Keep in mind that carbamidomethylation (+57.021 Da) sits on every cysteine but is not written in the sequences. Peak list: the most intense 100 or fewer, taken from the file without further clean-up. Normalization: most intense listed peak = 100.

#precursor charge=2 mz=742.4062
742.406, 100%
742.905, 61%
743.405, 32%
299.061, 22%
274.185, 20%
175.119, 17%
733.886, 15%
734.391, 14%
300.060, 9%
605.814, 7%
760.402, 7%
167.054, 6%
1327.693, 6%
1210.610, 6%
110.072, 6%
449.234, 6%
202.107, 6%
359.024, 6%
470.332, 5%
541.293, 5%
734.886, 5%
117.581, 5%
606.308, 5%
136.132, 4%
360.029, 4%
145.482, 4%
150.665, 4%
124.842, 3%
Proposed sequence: RNFIQTHALEVR, 0.99
Mods: none | Elemental formula: C65H106N22O18 | Theoretical neutral mass: 1482.8055 Da | Precursor mass error: -5.2 ppm | Bond coverage: 6 of 11 | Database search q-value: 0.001 | Species: Nitrospira moscoviensis | Neutral mass: 1482.798 Da | Order not fixed by the main ion series: N2-T6, A8-L9
Annotation:
742.406: parent++
742.905: parent++ isotope
743.405: parent++ 2nd isotope
274.185: y2+
175.119: y1+
733.886: parent-NH3++
734.391: parent-NH3++ isotope
605.814: b10++
760.402: b6+
1327.693: y11+
1210.610: b10+
110.072: immonium H
449.234: b7++
541.293: b9++
734.886: parent-NH3++ 2nd isotope

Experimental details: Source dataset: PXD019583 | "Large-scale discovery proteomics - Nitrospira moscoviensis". The sample analysed here came from Nitrospira moscoviensis. Conditions of this sample: run type: fraction series; strain: M-1; genome: NZ_CP011801.1; material: cells; medium: NOB mineral salts medium with nitrite; setting: membrane bioreactor, steady state; extract: soluble protein fraction, high pH reversed-phase fractionated; fraction: high pH fraction 6. The enzyme used for digestion was trypsin. The data come from Q Exactive.